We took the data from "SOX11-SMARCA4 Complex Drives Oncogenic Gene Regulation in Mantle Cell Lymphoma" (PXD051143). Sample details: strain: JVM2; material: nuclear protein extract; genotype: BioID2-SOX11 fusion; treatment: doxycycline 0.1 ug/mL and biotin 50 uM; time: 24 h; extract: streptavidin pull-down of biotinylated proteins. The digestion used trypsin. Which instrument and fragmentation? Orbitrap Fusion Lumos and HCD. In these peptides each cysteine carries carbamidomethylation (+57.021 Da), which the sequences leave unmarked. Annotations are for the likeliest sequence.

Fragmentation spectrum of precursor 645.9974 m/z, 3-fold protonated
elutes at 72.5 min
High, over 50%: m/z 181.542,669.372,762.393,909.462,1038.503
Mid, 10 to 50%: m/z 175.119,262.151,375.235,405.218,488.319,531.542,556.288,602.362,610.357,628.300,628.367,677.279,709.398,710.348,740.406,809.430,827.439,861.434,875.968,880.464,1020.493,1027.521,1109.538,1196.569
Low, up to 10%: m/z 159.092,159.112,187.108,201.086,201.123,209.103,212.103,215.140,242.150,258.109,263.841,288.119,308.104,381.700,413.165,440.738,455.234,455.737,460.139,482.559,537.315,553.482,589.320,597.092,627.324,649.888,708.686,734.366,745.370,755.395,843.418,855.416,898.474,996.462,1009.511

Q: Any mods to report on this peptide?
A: No modifications to list.

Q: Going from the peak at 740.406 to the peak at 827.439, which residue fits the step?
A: Spacing 87.033 -> serine (S), residue mass 87.032.

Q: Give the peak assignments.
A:
- 762.393: y6
- 909.462: y7
- 1038.503: y8
- 669.372: b6
- 602.362: y5
- 740.406: b7
- 1027.521: b10
- 809.430: b8-H2O
- 556.288: b5
- 375.235: y3
- 262.151: y2
- 827.439: b8
- 405.218: b8-H2O^2
- 1109.538: y9
- 1196.569: y10
- 175.119: y1
- 880.464: b9-H2O
- 488.319: y4
- 1020.493: y8-H2O
- 288.119: int(SAE)
- 745.370: y6-NH3
- 1009.511: b10-H2O
- 898.474: b9
- 440.738: b9-H2O^2
- 381.700: y6^2
- 455.234: y7^2
- 201.086: int(AE)
- 209.103: b2
- 201.123: int(SL)
- 308.104: int(FC)

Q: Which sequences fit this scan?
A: AHSLFLASAEFCNILSR - firm, 99%

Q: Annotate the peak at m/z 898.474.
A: The peak at m/z 898.474 is the ion b9, which here means the first 9 residues (AHSLFLASA), charge 1+.

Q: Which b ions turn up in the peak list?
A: b2, b5, b6, b7, b8, b9 and b10.

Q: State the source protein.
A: Death domain-associated protein 6 (DAXX, Q9UER7), residues 95 to 111.

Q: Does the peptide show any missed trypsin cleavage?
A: No, none.